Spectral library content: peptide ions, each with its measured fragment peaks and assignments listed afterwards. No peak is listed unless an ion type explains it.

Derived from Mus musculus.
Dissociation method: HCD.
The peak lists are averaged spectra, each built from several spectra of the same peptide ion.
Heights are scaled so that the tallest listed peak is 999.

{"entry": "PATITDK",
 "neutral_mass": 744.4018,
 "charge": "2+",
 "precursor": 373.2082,
 "Mz": [70.065,86.096,141.101,147.112,84.081,129.101,130.085,363.184,262.137,187.142,169.096,74.060,215.137,270.143,577.311,648.346,173.090,476.268,252.134,155.081,244.128,197.128,145.096],
 "intensity": [999,282,231,202,178,167,138,129,101,100,91,88,72,44,40,26,22,18,17,17,16,15,11],
 "ann": ["immonium P","immonium L/I","a2","y1","immonium K-17","y1-18","y1-17","y3","y2","internal TI-28","b2","immonium T","internal TI","b3","y5","y6","internal AT","y4","b3-18","internal AT-18","y2-18","internal TI-18","internal AT-28"]}
ID confidence: confident, 99%

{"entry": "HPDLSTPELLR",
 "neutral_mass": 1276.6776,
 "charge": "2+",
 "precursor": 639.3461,
 "Mz": [630.338,235.118,570.814,110.071,1043.569,1140.619,928.545,332.134,627.387,1141.638,175.118,815.453,213.086,102.054],
 "intensity": [999,194,186,157,132,79,60,55,44,34,31,31,30,17],
 "ann": ["parent-18(2+)","b2","y10(2+)","immonium H","y9","y10","y8","b3-18","y5","y10 iso1","y1","y7","internal PD","immonium E"]}
ID confidence: confident, 99%

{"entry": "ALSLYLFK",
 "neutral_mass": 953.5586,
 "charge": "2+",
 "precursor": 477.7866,
 "Mz": [86.097,157.134,120.081,136.076,364.188,770.447,294.182,185.129,129.103,147.113,173.129,84.082,570.331,201.124,407.266,233.165,277.155,130.087,254.151,272.160,683.416,276.173,261.160,183.113,101.108],
 "intensity": [999,740,335,217,202,195,187,180,117,108,105,99,94,90,71,65,62,56,37,26,26,24,20,13,12],
 "ann": ["immonium L/I","a2","immonium F","immonium Y","internal SLY","y6","y2","b2","y1-18","y1","internal LS-28","immonium K-17","y4","internal LS","y3","internal LF-28","y2-17","y1-17","b3-18","b3","y5","y2-18","internal LF","internal LS-18","immonium K"]}
ID confidence: confident, 98%

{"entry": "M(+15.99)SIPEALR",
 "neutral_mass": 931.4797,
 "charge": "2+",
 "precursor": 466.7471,
 "Mz": [585.335,175.119,235.075,298.140,207.080,293.171,359.240,348.159,785.452,698.419,284.160,568.309,488.283,227.103,330.148,171.077,158.092,217.064,199.108,342.214,271.177,411.224,567.325,185.128,288.203,157.133],
 "intensity": [999,206,204,133,133,122,121,104,104,101,94,88,87,86,55,47,44,43,40,35,33,33,19,17,16,15],
 "ann": ["y5","y1","b2","internal PEA","a2","y5(2+)","y3","b3","y7","y6","b3-64","y5-17","y4","internal PE","b3-18","b2-64","y1-17","b2-18","internal PE-28","y3-17","y2-17","internal IPEA","y5-18","internal AL","y2","internal AL-28"]}
ID confidence: confident, 99%